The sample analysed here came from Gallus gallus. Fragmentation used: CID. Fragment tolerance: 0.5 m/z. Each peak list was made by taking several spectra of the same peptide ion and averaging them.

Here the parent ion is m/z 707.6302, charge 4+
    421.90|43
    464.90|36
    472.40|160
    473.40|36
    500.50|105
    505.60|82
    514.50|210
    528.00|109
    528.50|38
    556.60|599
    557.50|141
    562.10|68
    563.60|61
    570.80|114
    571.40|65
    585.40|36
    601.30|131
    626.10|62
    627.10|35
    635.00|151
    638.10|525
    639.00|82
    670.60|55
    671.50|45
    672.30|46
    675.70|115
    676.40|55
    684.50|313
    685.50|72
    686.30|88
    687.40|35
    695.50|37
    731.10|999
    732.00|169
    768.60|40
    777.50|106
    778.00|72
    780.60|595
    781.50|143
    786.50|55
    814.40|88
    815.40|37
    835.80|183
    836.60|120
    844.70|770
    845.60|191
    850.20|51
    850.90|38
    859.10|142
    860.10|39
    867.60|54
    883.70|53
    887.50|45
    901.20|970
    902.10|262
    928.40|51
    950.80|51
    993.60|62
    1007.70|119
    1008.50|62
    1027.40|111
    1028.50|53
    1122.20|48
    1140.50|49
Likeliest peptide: LDKDTLQNVLQVWYGPDEKIPSIR
Reliability: secure, 99%
Not ruled out: none close
Molecular formula: C128H203N33O39; Matched intensity: 69%; Order not shown by the fragments: L1-L6, P16-D17, E18-K19, I20-R24
Peak assignments: 731.10 -> y12++; 901.20 -> y15++; 844.70 -> y14++; 556.60 -> y10++; 780.60 -> y13++; 638.10 -> y11++; 684.50 -> b12++; 514.50 -> b9++; 472.40 -> y4 or b4; 635.00 -> b11++; 859.10 -> b14++; 601.30 -> y15+++; 1007.70 -> y17++; 675.70 -> b12-H2O++; 570.80 -> b10++; 528.00 -> y9++; 777.50 -> b13++; 814.40 -> b7; 686.30 -> b6; 993.60 -> b17++; 950.80 -> y16++; 1122.20 -> b19++; 887.50 -> b15++; 815.40 -> b7 isotope; 695.50 -> y6-H2O; 585.40 -> y5; 687.40 -> b6 isotope